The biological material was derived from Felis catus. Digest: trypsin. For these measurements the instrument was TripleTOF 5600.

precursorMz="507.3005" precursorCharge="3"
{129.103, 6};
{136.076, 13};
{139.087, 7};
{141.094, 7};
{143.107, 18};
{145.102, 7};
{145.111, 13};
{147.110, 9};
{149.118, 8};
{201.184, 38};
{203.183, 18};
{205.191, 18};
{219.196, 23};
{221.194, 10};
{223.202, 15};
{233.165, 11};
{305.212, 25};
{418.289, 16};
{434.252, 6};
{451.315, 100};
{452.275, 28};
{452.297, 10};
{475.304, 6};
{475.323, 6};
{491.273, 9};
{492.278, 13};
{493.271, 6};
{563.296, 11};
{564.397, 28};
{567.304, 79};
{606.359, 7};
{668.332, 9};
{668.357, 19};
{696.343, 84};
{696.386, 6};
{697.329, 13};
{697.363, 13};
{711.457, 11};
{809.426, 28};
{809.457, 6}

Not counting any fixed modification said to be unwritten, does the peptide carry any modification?
Affirmative: an iTRAQ 8-plex tag on the N-terminus and an iTRAQ 8-plex tag on K7.

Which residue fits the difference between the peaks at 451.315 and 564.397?
A difference of 113.082 is observed; it matches leucine or isoleucine (L/I), residue mass 113.084.

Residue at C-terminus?
Lysine, written K.

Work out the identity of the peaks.
451.32 y1 +K[+304.2054], 564.40 y2 +L, 711.46 y3 +F, 452.28 b1 +[+304.2054]-F, 567.30 b2 +D, 696.34 b3 +E, 809.43 b4 +I, 668.36 a3, 305.21 whole tag

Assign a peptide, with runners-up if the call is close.
[+304.2054]-FDEIFLK[+304.2054]
Match confidence: confident

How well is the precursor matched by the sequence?
m/z calculated: 507.3042. Resulting error: -7.3 ppm.

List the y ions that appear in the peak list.
y1, y2 and y3.

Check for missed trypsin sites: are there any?
Zero.